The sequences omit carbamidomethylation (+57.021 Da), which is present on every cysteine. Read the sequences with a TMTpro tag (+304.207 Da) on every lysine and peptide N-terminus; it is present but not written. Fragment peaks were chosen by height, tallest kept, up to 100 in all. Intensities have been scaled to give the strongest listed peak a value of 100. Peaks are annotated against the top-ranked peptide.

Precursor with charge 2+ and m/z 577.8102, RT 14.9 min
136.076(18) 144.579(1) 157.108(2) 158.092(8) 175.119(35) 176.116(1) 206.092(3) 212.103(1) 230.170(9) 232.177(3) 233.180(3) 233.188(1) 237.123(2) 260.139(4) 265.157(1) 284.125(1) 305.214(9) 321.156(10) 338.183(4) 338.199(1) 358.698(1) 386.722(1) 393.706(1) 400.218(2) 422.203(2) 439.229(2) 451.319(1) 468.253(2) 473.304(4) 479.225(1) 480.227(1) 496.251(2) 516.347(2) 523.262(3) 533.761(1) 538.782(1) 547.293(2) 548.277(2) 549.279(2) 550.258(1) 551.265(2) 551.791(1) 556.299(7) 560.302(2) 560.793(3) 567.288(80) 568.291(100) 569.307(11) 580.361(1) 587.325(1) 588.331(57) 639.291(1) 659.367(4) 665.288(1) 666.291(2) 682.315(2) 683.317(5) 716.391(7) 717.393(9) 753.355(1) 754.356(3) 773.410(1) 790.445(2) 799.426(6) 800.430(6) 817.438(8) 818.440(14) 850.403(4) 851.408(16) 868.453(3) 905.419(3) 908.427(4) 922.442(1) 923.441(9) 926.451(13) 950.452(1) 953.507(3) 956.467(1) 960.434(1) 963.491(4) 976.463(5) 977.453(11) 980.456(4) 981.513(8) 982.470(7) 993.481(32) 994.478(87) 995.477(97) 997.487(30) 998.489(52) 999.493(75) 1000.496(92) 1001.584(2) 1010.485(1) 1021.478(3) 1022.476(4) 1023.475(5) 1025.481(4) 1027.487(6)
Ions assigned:
136.076 → immonium Y
157.108 → y_1-H2O
158.092 → y_1-NH3
175.119 → y_1
305.214 → cleaved tag
321.156 → y_2-NH3
338.183 → y_2
422.203 → y_3-NH3
439.229 → y_3
473.304 → b_2
479.225 → y_4-NH3
496.251 → y_4
549.279 → y_5-H2O
550.258 → y_5-NH3
567.288 → y_5
588.331 → b_3
659.367 → b_4
665.288 → y_6-NH3
682.315 → y_6
716.391 → b_5
753.355 → y_7
799.426 → b_6-H2O
817.438 → b_6
Rank 1: PADAGTYR
Estimated probability: 99%
Also possible: n/a
Elemental formula: C44[13C]7H80N12[15N]2O16
Calculated mass: 1153.6052 Da
Mass error: +0.5 ppm
Intensity explained: 25%
Bond coverage: 7 of 7
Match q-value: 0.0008
Source protein: Immunoglobulin superfamily member 8 (Igsf8, Q8R366)
Residues: 396-403
Organism: Mus musculus
Precursor neutral mass: 1153.606 Da

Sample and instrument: This sample is of Mus musculus origin. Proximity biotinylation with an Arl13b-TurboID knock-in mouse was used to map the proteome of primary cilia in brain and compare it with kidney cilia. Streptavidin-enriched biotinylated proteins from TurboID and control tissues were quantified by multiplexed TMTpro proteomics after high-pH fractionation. Sample details: extract: streptavidin-enriched biotinylated proteins; fraction: fraction 3. Enzyme: trypsin. Fragmentation = HCD.